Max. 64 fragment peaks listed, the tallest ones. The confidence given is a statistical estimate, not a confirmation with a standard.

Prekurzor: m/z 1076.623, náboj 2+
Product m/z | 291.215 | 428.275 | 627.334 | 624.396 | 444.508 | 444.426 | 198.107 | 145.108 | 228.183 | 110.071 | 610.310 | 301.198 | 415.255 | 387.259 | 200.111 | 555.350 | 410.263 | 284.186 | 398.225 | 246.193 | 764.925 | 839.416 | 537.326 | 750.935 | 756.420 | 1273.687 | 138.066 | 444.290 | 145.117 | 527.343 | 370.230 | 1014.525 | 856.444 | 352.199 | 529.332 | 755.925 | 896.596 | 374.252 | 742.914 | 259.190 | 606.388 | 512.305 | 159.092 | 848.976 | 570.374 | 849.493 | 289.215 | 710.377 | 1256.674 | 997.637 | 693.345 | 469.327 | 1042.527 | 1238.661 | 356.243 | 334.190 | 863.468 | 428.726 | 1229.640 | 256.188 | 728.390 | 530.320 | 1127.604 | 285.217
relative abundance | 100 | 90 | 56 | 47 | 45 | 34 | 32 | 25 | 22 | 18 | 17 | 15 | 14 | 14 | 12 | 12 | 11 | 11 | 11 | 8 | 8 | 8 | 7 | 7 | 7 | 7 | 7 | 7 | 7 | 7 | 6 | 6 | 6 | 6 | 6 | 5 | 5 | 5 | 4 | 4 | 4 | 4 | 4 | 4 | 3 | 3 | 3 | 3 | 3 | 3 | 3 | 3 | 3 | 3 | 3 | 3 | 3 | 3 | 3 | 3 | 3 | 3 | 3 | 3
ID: (itraq4)-RNPDTQWITK(itraq4)PVHK(itraq4) (confidence 99%)
Modified residues: an iTRAQ 4-plex tag on the N-terminus, an iTRAQ 4-plex tag on K10 and an iTRAQ 4-plex tag on K14
Elemental formula: C89[13C]9H158N27[15N]3O24
Calculated monoisotopic mass: 2151.2278 Da
Organism: Homo sapiens
Measured neutral mass: 2151.231 Da
Annotation: 291.215 is y1; 428.275 is y2; 627.334 is b4; 624.396 is y4; 145.108 is whole tag; 110.071 is imm. H; 610.310 is b4-NH3; 415.255 is b2; 387.259 is a2; 410.263 is y2-H2O; 398.225 is b2-NH3; 764.925 is b10 2+; 839.416 is b6-NH3; 756.420 is b10-NH3 2+; 527.343 is y3; 1014.525 is a7; 856.444 is b6; 755.925 is b10-H2O 2+; 896.596 is y5; 374.252 is int TK(itraq4); 606.388 is y4-H2O; 512.305 is b3; 159.092 is imm. W; 570.374 is int TK(itraq4)PV; 710.377 is b5-H2O; 1256.674 is b9; 997.637 is y6; 469.327 is int K(itraq4)PV; 1042.527 is b7; 1238.661 is b9-H2O; 356.243 is int TK(itraq4)-H2O; 334.190 is int PVH; 728.390 is b5

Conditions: Source organism: Homo sapiens. The protease here was trypsin. Note that the instrument was LTQ Orbitrap Velos.